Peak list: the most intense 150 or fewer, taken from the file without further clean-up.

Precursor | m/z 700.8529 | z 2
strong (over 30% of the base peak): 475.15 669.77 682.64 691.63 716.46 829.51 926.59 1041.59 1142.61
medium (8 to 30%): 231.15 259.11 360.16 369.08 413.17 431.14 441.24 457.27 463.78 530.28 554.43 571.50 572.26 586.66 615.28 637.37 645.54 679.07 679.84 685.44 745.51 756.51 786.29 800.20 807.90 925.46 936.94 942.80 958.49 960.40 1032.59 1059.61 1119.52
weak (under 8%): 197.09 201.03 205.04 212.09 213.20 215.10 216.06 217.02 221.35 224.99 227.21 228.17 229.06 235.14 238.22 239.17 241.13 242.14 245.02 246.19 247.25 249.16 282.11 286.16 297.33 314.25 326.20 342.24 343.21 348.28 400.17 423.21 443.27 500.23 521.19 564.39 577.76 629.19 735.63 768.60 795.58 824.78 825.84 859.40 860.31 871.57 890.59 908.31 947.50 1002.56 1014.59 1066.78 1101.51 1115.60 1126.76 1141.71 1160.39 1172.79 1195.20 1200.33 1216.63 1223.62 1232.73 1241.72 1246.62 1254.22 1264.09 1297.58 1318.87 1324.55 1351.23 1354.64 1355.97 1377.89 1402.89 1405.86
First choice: DLLTEITDMSPR[Label:13C(6)15N(4)] [secure, 99%]
Intensity explained: 31% | Protein: Alkyl hydroperoxide reductase subunit F (ahpF, A0A0H3KAU1) | Species: Staphylococcus aureus | Precursor neutral mass: 1399.691 Da
Explained peaks: 282.11 (y2), 369.08 (y3), 500.23 (y4), 615.28 (y5), 716.46 (y6), 829.51 (y7), 958.49 (y8), 1059.61 (y9), 530.28 (y9++), 1172.79 (y10), 229.06 (b2), 342.24 (b3), 443.27 (b4), 572.26 (b5), 685.44 (b6), 786.29 (b7), 1032.59 (b9), 1119.52 (b10), 1216.63 (b11), 554.43 (b5-H2O), 768.60 (b7-H2O), 1014.59 (b9-H2O), 1101.51 (b10-H2O), 314.25 (a3), 691.63 (precursor-H2O++)

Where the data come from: Source species: Staphylococcus aureus subsp. aureus str. Newman. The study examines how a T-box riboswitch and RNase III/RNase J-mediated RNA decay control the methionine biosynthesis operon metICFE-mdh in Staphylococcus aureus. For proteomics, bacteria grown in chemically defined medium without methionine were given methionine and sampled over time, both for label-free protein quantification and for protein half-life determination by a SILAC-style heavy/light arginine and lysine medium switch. Experimental condition: strain: Newman; material: cells; medium: chemically defined medium without methionine; treatment: methionine addition after methionine deprivation; dose: 10 mM methionine. Proteins were digested with trypsin. Expect fragment mass errors of up to 0.5 m/z.